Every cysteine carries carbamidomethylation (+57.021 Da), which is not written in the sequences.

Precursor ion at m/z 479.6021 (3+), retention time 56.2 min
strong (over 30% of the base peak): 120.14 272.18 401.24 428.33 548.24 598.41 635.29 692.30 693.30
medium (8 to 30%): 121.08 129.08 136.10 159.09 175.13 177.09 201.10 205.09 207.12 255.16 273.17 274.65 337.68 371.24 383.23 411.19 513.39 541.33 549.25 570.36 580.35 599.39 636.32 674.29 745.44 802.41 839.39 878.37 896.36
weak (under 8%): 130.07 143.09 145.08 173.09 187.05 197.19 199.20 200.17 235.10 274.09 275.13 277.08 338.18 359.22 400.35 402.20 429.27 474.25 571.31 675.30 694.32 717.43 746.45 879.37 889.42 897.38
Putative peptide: KVSLLGFGSFEPR (low); KVSILGFGSFEPR (low)
Precursor neutral mass: 1435.784 Da
Matched peaks (top candidate):
120.14 Imm-F
175.13 y1+
201.10 y3++
255.16 y2-NH3+
272.18 y2+
274.65 y4++
337.68 y6-H2O++
383.23 y3-H2O+
401.24 y3+
402.20 y3+ iso1
411.19 y7-H2O++ or b4-NH3+
428.33 b4+
429.27 b4+ iso1
513.39 a5+
541.33 b5+
548.24 y4+
549.25 y4+ iso1
580.35 b6-H2O+
598.41 b6+
599.39 b6+ iso1
635.29 y5+
636.32 y5+ iso1
674.29 y6-H2O+
692.30 y6+
693.30 y6+ iso1
745.44 b7+
746.45 b7+ iso1
802.41 b8+
839.39 y7+
878.37 y8-H2O+
889.42 b9+
896.36 y8+
897.38 y8+ iso1

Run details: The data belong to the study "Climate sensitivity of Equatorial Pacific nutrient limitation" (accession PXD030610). Recorded for this sample: organism: marine plankton community; material: filtered near-surface seawater particles. Protease used: trypsin. Run on Orbitrap Fusion. Expect fragment mass errors of up to 0.5 m/z.